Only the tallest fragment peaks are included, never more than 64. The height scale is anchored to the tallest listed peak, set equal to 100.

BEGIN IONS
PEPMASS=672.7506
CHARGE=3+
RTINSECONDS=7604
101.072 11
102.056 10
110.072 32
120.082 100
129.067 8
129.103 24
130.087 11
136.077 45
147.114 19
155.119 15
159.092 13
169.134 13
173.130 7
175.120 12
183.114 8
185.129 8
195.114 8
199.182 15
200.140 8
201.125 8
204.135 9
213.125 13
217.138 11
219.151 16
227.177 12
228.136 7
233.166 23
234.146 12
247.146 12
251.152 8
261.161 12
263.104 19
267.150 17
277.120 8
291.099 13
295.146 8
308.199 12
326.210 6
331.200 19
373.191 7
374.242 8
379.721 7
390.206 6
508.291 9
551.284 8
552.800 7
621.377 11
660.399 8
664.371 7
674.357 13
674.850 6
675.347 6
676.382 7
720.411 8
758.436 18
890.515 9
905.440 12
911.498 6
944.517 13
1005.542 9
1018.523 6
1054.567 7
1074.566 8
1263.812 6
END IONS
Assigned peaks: y1+ +K 147.114, y2+ +G 204.135, y4+ +GL 374.242, y12+ 1263.812, b2+ +IF 261.161, b3+ +E 390.206, y1-H2O+ 129.103, y1-NH3+ 130.087, a2+ 233.166, GLG internal 228.136, imm(E) 102.056, imm(H) 110.072, imm(F) 120.082
Peptide call: IFELIHPKPEILIVGLGK
Posterior probability: 90%
Molecular formula: C98H162N22O23; Theoretical neutral mass: 2015.2183 Da; Precursor error: +5.8 ppm; Intensity explained: 33%; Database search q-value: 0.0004; Organism: Candida albicans; Observed mass: 2015.230 Da; Order not fixed by the main ion series: I1-F2, L4-H6, P7-V14, G15-L16

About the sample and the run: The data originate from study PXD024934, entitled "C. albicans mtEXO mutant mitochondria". Taxon: Candida albicans. Conditions of this sample: material: isolated mitochondria; extract: FASP trypsin digest. Digest: trypsin. The spectra come from LTQ Orbitrap Elite, and fragmentation was by HCD.